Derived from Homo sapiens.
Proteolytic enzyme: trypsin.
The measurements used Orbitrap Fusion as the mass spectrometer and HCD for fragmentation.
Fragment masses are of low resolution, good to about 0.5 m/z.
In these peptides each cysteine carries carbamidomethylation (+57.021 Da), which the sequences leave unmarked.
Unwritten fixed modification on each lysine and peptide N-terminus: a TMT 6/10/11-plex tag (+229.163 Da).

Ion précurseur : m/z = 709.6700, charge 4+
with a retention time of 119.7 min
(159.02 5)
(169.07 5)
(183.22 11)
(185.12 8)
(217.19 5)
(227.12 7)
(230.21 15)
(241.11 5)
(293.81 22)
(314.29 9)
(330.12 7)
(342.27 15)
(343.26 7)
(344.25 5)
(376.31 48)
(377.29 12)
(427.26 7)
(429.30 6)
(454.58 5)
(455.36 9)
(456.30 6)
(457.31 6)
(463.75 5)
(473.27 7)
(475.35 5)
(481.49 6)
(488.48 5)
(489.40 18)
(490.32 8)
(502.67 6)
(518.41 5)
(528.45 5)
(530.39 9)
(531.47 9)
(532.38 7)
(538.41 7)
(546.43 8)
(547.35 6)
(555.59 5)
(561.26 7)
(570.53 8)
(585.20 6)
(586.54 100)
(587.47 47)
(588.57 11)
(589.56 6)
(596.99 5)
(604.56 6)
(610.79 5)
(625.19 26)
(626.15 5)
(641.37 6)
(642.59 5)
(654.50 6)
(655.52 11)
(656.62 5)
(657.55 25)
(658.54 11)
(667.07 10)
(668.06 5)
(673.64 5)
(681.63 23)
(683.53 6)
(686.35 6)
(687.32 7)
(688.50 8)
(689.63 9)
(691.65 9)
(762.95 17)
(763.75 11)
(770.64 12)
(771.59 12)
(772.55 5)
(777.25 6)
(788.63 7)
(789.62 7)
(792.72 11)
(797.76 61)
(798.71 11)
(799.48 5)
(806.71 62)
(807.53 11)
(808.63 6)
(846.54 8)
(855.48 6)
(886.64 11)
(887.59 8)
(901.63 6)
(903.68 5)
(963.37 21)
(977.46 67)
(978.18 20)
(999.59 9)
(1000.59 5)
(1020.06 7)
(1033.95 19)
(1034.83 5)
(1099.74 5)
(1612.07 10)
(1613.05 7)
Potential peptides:
- NPERPSPIQLYSPPFILAPIK (prob. 99%)
Formula: C129[13C]8H217N29[15N]2O33
Calculated mass: 2834.6464 Da
Error: +1.6 ppm
Cleavages seen: 12 of 20
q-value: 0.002
From protein: Mediator of RNA polymerase II transcription subunit 13-like (MED13L, Q71F56)
Position in protein: 1786-1806
Species: Homo sapiens
Residues whose order the peaks leave open: N1-E3, R4-Q9
Fragment ions:
293.81 y3 2+
376.31 y1
377.29 y1 isotope
489.40 y2
490.32 y2 isotope
570.53 b3
586.54 y3
587.47 y3 isotope
625.19 b9 2+
657.55 y4
658.54 y4 isotope
681.63 b10 2+
762.95 b11 2+
770.64 y5
797.76 b12-H2O 2+
806.71 b12 2+
903.68 b14 2+
977.46 b15 2+
1033.95 b16 2+
1612.07 b12
1613.05 b12 isotope